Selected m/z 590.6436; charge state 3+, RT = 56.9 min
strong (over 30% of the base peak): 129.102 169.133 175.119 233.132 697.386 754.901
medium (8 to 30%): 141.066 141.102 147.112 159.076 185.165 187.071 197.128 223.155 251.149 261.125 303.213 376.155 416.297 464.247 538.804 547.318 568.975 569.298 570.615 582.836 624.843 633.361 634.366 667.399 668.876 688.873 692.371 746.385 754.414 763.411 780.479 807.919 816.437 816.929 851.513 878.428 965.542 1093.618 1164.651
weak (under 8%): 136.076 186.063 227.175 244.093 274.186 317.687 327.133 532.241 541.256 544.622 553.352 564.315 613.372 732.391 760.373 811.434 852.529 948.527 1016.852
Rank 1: HIIAEQLSDEPSFRK (0.99)
Calculated monoisotopic mass: 1768.9108 Da
Mass error: -1.0 ppm
Share of listed intensity explained: 22%
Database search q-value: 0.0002
Protein: RNA helicase (BATR1942_21115, A0ABM5M4F1)
Position in protein: 166-180
Protein's organism: Bacillus atrophaeus
Precursor neutral mass: 1768.909 Da
Assigned peaks: 129.102: y1-H2O | 147.112: y1 | 223.155: a2 | 251.149: b2 | 303.213: y2 | 317.687: y5(2+) | 564.315: b5 | 634.366: y5 | 692.371: b6 | 746.385: y6-NH3 | 763.411: y6 | 807.919: y14-H2O(2+) | 816.929: y14(2+) | 878.428: y7
Probably co-isolated: M(+15.99)IDGATAQNALNHIKR/3 at m/z 590.31, with 175.119: y1 | 261.125: b2 | 376.155: b3 | 416.297: y3 | 553.352: y4 | 667.399: y5 | 780.479: y6 | 851.513: y7 | 1093.618: y9 | 1164.651: y10

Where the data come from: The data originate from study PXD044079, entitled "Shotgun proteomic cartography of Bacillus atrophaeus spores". Species of origin: Bacillus atrophaeus ATCC 9372. Conditions of this sample: strain: ATCC 9372; material: spores; extract: SDS-PAGE single band, trypsin digest. Digestion enzyme: trypsin. Analysis was carried out on Q Exactive HF.